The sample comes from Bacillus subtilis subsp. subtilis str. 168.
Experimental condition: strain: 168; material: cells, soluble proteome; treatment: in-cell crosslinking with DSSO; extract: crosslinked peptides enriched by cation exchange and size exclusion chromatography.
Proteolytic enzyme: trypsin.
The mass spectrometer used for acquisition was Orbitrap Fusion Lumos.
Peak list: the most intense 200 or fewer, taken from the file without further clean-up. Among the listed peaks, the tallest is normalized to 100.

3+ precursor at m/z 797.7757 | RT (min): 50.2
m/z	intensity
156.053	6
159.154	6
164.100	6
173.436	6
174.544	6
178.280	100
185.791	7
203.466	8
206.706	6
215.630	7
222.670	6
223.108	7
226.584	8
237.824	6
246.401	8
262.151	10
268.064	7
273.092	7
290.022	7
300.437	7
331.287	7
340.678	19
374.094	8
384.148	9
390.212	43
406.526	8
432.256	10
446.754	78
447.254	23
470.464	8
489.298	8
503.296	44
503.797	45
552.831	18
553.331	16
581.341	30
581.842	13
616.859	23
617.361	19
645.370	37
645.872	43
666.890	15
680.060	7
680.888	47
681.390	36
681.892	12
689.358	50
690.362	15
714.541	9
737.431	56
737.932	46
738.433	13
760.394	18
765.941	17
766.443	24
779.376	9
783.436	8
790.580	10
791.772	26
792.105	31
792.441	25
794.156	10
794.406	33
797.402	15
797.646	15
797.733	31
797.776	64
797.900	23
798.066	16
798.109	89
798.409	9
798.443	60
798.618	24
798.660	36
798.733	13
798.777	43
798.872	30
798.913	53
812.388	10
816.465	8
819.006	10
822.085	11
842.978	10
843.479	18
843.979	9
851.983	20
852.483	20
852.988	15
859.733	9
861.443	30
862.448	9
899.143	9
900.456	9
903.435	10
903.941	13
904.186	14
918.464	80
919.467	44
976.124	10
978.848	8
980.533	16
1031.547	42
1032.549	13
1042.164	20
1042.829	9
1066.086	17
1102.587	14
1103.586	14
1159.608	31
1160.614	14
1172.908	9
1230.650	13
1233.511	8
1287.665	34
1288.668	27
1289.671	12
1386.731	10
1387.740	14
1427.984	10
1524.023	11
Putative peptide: RLADSHVLIVGAGALGTAGAEGLSR
How sure: 99%
PTMs: none
Calculated mass: 2390.3030 Da
Intensity explained: 65%
Taxon: Bacillus subtilis
Precursor neutral mass: 2390.305 Da
Fragment annotation: y2 at 262.151, y4 at 432.256, y7 at 689.358, y8 at 760.394, y9 at 861.443, y10 at 918.464, y11 at 1031.547, y12 at 1102.587, y13 at 1159.608, y14 at 1230.650, y15 at 1287.665, y16 at 1386.731, b6(2+) at 340.678, b7(2+) at 390.212, b8(2+) at 446.754, b9(2+) at 503.296, b10(2+) at 552.831, b11(2+) at 581.341, b12(2+) at 616.859, b13(2+) at 645.370, b14(2+) at 680.888, b15(2+) at 737.431, b16(2+) at 765.941, b17(2+) at 816.465, b18(2+) at 851.983, b21(2+) at 980.533, y10-18 at 900.456, b18-18(2+) at 842.978, precursor-18(3+) at 791.772, precursor(3+) at 797.776, b8(2+)+i at 447.254, b9(2+)+i at 503.797, b10(2+)+i at 553.331, b11(2+)+i at 581.842, b12(2+)+i at 617.361, b13(2+)+i at 645.872, b14(2+)+i at 681.390, b14(2+)+2i at 681.892, y7+i at 690.362, b15(2+)+i at 737.932, b15(2+)+2i at 738.433, b16(2+)+i at 766.443, precursor-18(3+)+i at 792.105, precursor-18(3+)+2i at 792.441, precursor(3+)+i at 798.109, precursor(3+)+2i at 798.443, b18-18(2+)+i at 843.479, b18-18(2+)+2i at 843.979, b18(2+)+i at 852.483, b18(2+)+2i at 852.988, y9+i at 862.448, y10+i at 919.467, y11+i at 1032.549, y12+i at 1103.586, y13+i at 1160.614, y15+i at 1288.668, y15+2i at 1289.671, y16+i at 1387.740